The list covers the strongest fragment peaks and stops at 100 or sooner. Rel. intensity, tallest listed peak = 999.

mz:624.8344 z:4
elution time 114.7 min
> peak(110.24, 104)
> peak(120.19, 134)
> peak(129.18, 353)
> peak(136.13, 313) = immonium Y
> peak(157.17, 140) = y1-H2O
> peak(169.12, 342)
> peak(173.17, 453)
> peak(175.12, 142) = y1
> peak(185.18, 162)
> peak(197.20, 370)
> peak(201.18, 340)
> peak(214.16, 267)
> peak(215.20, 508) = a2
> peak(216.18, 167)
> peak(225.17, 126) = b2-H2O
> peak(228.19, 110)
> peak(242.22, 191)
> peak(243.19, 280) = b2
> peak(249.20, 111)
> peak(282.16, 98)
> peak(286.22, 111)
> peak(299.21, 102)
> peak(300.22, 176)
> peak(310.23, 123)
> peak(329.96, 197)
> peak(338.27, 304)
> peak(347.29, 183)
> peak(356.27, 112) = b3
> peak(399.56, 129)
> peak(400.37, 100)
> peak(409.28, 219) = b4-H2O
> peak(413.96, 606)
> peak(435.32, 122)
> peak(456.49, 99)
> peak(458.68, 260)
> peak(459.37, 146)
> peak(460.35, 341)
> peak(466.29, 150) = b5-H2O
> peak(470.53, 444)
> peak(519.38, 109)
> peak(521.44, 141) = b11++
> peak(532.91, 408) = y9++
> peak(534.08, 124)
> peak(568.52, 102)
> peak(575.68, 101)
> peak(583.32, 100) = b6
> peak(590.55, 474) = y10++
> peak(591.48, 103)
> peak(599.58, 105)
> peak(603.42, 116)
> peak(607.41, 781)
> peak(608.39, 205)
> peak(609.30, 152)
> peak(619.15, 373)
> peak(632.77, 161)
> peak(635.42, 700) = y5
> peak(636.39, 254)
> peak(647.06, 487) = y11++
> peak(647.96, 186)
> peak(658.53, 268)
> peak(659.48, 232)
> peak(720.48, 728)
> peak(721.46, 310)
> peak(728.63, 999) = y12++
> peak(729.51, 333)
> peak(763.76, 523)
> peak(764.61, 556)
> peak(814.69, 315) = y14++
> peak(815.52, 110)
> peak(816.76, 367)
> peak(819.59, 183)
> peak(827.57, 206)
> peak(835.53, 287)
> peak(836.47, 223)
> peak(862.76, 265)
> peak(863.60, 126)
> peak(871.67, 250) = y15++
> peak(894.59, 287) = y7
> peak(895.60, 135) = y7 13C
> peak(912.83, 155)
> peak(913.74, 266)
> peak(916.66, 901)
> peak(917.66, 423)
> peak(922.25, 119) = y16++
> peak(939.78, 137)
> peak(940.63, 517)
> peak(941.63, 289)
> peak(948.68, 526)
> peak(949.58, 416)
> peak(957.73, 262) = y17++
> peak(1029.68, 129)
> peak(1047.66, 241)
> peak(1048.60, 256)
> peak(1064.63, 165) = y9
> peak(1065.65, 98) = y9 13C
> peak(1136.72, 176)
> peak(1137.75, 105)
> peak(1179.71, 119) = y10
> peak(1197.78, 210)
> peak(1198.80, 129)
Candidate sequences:
* ELLAGVATNTAYLDGLMKPYLSR	99%
Modified residues: none
Elemental formula: C112H182N28O34S
Calculated monoisotopic mass: 2495.3094 Da
Precursor error: -0.4 ppm
Explained intensity: 27%
Backbone bonds with an ion: 13 of 22
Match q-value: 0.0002
Precursor neutral mass: 2495.308 Da
Order taken from the database: E1-L2, A4-V6, T10-A11, G15-L16, M17-K18, P19-S22

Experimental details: For digestion, trypsin was used. Which instrument and fragmentation? Orbitrap Fusion and HCD. Fragment masses are of low resolution, good to about 0.5 m/z.